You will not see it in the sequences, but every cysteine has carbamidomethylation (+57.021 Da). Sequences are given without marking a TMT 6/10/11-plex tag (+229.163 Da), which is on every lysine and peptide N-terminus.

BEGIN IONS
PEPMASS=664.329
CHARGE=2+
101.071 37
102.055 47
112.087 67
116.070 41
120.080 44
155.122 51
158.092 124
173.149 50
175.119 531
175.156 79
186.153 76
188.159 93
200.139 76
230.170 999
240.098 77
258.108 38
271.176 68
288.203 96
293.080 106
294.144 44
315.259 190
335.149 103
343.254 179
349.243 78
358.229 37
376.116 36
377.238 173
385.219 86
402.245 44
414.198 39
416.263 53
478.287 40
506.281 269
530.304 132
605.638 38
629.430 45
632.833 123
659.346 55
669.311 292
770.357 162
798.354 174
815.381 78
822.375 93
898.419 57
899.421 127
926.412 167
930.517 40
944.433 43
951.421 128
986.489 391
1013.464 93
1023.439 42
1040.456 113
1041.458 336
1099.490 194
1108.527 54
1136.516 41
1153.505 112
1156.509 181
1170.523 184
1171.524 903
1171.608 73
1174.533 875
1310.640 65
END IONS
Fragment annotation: y1 = 175.12, y2 = 288.20, y3 = 402.25, y4 = 530.30, y5 = 659.35, y6 = 822.38, y7 = 951.42, b1 = 377.24, b2 = 506.28, b3 = 669.31, b4 = 798.35, b5 = 926.41, b6 = 1040.46, y1-NH3 = 158.09, y2-NH3 = 271.18, y3-NH3 = 385.22, b7-NH3 = 1136.52, a1 = 349.24, a2 = 478.29, a4 = 770.36, a5 = 898.42, immonium Q = 101.07, immonium E = 102.06, immonium R-NH3 = 112.09, immonium F = 120.08, whole tag = 230.17
Match: FEM(+31.99)EQNLR, 90%
Elemental formula: C53[13C]4H91N14[15N]O19S
Cleavages seen: 7 of 7
Protein: Keratin, type I cytoskeletal 9 (KRT9, P35527)
Residues: 243-250
Taxon: Homo sapiens
Measured neutral mass: 1326.643 Da
Order not fixed by the main ion series: none

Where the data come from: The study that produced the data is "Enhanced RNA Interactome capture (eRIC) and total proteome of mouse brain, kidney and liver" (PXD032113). Sampled organism(s): Mus musculus. Recorded for this sample: strain: C57BL/6J; genotype: wild type. Digestion protease: trypsin. The instrument in this experiment was Orbitrap Fusion Lumos.